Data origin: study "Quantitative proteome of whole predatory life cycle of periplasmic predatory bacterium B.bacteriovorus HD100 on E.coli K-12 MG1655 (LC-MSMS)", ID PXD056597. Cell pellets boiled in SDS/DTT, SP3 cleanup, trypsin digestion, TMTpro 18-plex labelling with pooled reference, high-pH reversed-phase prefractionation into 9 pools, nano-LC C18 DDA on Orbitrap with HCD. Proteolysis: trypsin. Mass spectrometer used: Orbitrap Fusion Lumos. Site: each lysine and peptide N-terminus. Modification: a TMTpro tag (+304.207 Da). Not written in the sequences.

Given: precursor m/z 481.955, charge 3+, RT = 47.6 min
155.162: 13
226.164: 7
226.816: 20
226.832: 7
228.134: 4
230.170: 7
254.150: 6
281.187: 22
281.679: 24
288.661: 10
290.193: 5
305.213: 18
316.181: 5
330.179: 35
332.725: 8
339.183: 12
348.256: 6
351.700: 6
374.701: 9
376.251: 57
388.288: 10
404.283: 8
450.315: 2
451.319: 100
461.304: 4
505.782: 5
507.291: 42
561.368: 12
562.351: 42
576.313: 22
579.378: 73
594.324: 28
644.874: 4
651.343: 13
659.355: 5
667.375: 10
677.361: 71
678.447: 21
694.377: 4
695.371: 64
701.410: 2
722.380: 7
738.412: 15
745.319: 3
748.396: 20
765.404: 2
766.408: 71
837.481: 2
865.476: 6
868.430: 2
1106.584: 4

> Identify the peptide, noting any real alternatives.
AMSTAVQK
Certainty: 99%

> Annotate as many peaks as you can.
y1^2 226.16, int(VQ) 228.13, y2-NH3^2 281.68, y2^2 290.19, whole tag 305.21, a1 348.26, b1 376.25, y1 451.32, b2 507.29, y2-H2O 561.37, y2-NH3 562.35, b3-H2O 576.31, y2 579.38, b3 594.32, a4 667.38, b4-H2O 677.36, y3 678.45, b4 695.37, a5 738.41, b5-H2O 748.40, b5 766.41, a6 837.48, b6 865.48

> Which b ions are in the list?
b1, b2, b3, b4, b5 and b6.

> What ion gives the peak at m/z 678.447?
The ion y3 accounts for m/z 678.447: the last 3 residues (VQK), charge 1+.

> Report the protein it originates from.
Putative exonuclease (Bd3140, Q6MIL5), residues 233 to 240.

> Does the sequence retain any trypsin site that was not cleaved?
No, none.